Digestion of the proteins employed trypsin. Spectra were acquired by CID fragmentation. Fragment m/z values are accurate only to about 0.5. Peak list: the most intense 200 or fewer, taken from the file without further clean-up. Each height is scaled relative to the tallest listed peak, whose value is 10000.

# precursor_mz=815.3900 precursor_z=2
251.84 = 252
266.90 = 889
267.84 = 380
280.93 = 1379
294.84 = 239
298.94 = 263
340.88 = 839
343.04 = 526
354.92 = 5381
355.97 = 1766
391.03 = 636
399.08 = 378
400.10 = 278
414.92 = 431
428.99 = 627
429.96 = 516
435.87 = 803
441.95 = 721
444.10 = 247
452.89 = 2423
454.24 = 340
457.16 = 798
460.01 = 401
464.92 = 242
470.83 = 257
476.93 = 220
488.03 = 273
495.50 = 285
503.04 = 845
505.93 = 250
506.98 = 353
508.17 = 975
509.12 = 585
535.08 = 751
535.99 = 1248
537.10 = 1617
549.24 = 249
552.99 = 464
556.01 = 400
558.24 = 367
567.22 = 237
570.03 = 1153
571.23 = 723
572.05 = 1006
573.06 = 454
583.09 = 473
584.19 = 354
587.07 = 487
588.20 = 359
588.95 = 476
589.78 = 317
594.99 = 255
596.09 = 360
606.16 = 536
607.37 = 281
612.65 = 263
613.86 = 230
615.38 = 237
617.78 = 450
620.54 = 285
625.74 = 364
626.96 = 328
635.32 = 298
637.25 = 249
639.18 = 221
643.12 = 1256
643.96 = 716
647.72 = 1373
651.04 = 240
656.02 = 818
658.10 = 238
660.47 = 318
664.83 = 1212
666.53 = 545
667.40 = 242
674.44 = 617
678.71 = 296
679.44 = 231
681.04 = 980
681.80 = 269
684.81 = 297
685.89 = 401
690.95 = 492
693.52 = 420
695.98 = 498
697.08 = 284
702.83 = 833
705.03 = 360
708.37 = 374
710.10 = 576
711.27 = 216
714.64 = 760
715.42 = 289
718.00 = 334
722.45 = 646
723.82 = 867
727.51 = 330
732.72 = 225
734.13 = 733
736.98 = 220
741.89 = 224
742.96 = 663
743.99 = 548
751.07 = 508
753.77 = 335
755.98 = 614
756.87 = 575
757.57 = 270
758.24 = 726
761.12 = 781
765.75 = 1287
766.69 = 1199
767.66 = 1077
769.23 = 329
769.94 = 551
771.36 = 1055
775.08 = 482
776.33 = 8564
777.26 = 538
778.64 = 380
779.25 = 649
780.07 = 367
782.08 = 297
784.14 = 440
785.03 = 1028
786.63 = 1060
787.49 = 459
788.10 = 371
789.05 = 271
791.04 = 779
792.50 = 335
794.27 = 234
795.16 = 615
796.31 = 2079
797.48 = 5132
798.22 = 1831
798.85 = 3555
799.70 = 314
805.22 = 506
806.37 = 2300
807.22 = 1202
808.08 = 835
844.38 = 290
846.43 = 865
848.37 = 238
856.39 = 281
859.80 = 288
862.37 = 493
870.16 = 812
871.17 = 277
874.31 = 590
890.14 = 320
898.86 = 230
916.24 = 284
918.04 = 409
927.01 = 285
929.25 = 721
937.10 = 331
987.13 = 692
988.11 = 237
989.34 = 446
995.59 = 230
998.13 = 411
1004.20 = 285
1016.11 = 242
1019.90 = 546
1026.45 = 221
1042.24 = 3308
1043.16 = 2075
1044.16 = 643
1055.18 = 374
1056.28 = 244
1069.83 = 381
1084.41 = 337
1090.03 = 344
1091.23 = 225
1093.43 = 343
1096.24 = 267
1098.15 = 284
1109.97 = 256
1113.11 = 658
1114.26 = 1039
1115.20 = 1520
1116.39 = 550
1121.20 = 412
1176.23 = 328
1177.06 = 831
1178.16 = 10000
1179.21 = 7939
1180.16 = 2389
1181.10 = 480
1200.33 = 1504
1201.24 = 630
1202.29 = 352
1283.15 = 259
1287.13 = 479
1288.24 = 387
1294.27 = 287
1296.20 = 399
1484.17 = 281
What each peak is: 343.04 -> y3+; 457.16 -> y4+; 572.05 -> y5+; 643.12 -> y6+; 870.16 -> y8+; 435.87 -> y8++; 1042.24 -> y10+; 1200.33 -> y12+; 664.83 -> y13++; 570.03 -> b6-H2O+; 806.37 -> precursor-H2O++; 573.06 -> y5+ isotope; 871.17 -> y8+ isotope; 1043.16 -> y10+ isotope; 1201.24 -> y12+ isotope
Matches:
* SDVQSAN(+0.98)GNIADNPVK, probability 80%
Observed mass: 1628.765 Da